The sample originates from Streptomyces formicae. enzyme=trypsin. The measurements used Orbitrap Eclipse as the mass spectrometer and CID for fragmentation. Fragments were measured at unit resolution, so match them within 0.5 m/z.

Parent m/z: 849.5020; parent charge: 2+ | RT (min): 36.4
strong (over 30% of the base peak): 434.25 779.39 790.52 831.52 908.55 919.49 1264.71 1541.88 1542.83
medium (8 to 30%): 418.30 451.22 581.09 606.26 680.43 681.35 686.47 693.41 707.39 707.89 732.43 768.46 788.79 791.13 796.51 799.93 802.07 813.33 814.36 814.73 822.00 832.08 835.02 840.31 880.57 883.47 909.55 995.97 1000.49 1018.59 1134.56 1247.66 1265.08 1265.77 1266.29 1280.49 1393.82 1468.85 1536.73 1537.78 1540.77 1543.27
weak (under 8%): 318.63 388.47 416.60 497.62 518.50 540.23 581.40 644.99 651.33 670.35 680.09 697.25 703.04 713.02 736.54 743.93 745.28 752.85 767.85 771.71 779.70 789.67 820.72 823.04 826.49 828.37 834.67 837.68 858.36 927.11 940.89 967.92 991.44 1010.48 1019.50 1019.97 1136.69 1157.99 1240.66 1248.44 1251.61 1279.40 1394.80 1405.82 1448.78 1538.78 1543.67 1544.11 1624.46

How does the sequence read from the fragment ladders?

The precursor sits at m/z 849.5020 with charge 2+, so the neutral mass is 1696.989 Da.

The y series goes from the C-terminus, and its starting value is water plus a proton (19.018):
y1 451.22: +432.20 = K(+304.21)
y3 693.41: +242.19 = a gap, perhaps E + L/I, or N + Q
y4 790.52: +97.11 = P
y5 919.49: +128.97 = E
y6 1018.59: +99.10 = V
y8 1264.71: +246.12 = a gap, perhaps D + M, or F + V, or M(+15.99) + V
Spacing between the final y ion and MH+: 433.29 = E with the terminal +304.21

b series read N-terminus first; origin at a proton (1.007):
b1 434.25: +433.24 = E with the terminal +304.21
b2 581.40: +147.15 = F
b3 680.43: +99.03 = V
b4 779.39: +98.96 = V
b5 908.55: +129.16 = E
b7 1134.56: +226.01 = a gap, perhaps E + P, or L/I + L/I
b8 1247.66: +113.10 = L/I
The gap from the last b ion to the whole peptide (MH+, less water) is 432.33, which corresponds to K(+304.21)

Across the two ladders, b 1134.56 to the complement of y 693.41: 128.97 = E

The match is the peptide (+304.21)-EFVVEPELK(+304.21). Its calculated mass is 1696.990 Da. The mass differences alone cannot distinguish L from I.

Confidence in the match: 0.99
Ion assignments: y1 at 451.22; y3 at 693.41; y4 at 790.52; y5 at 919.49; y6 at 1018.59; y8 at 1264.71; b1 at 434.25; b2 at 581.40; b3 at 680.43; b4 at 779.39; b5 at 908.55; b7 at 1134.56; b8 at 1247.66; y6-18 at 1000.49; prec-18^2 at 840.31; b3 13C at 681.35; b5 13C at 909.55; y6 13C at 1019.50